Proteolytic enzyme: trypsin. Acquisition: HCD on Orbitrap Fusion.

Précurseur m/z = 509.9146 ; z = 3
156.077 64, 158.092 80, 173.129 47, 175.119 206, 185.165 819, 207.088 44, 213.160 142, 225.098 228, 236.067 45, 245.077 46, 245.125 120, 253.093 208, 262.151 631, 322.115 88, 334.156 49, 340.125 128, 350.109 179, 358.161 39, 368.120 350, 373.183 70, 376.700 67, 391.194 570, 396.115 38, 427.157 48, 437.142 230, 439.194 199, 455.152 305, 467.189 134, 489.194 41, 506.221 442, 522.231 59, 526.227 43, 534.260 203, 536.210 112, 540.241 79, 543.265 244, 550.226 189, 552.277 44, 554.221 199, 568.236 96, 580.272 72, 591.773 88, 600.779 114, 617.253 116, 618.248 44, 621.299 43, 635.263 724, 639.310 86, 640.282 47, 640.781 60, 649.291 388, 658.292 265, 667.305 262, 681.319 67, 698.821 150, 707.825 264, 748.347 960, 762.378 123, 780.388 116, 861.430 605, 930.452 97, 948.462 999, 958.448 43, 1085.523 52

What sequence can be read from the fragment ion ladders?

The uncharged mass of the precursor at m/z 509.9146 (3+) is 1526.722 Da.

The y-ion series, read from the C-terminus, with a start of 19.018 (water plus a proton):
y1 175.119: +156.101 = R
y2 262.151: +87.032 = S
y3 391.194: +129.043 = E
y4 506.221: +115.027 = D
y5 635.263: +129.042 = E
y6 748.347: +113.084 = L/I
y7 861.430: +113.083 = L/I
y8 948.462: +87.032 = S
y9 1085.523: +137.061 = H
Step from the final y ion to the whole peptide (MH+): 442.21 = an unresolved gap

b ladder as read from the N-terminus, with a proton (1.007) as the base:
b2 213.160: +212.153 = a gap that may be L/I + V (this step gives no order)
b 580.272: +367.112 = an unresolved gap
b 667.305: +87.033 = S
b 780.388: +113.083 = L/I

From b 213.160, y 1085.523 and the neutral mass: 230.05 = tentatively D + D

So far the sequence reads <212.153><230.05>HSLLEDESR, with masses in place of the unread parts. L = Leu or Ile.

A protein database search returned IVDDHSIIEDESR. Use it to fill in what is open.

IV accounts for the 212.153 gap (calc. 212.152).
DD accounts for the 230.05 gap (calc. 230.054).
Whole peptide: calculated 1526.721 Da, measured 1526.722.

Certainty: very high, 99%
Fragment annotation: [(175.119, "y1"), (262.151, "y2"), (391.194, "y3"), (506.221, "y4"), (635.263, "y5"), (748.347, "y6"), (861.430, "y7"), (948.462, "y8"), (1085.523, "y9"), (543.265, "y9^2"), (600.779, "y10^2"), (658.292, "y11^2"), (439.194, "y11^3"), (707.825, "y12^2"), (213.160, "b2"), (580.272, "b5"), (667.305, "b6"), (334.156, "b6^2"), (780.388, "b7"), (158.092, "y1-NH3"), (245.125, "y2-NH3"), (373.183, "y3-H2O"), (489.194, "y4-NH3"), (617.253, "y5-H2O"), (930.452, "y8-H2O"), (534.260, "y9-H2O^2"), (591.773, "y10-H2O^2"), (698.821, "y12-H2O^2"), (649.291, "b6-H2O"), (762.378, "b7-H2O"), (185.165, "a2"), (552.277, "a5"), (639.310, "a6"), (207.088, "HS-H2O internal"), (225.098, "HS internal"), (245.077, "ED internal"), (253.093, "DH internal"), (322.115, "DHS-H2O internal"), (340.125, "DHS internal"), (358.161, "IED internal"), (368.120, "DDH internal"), (455.152, "DDHS internal"), (467.189, "VDDH internal")]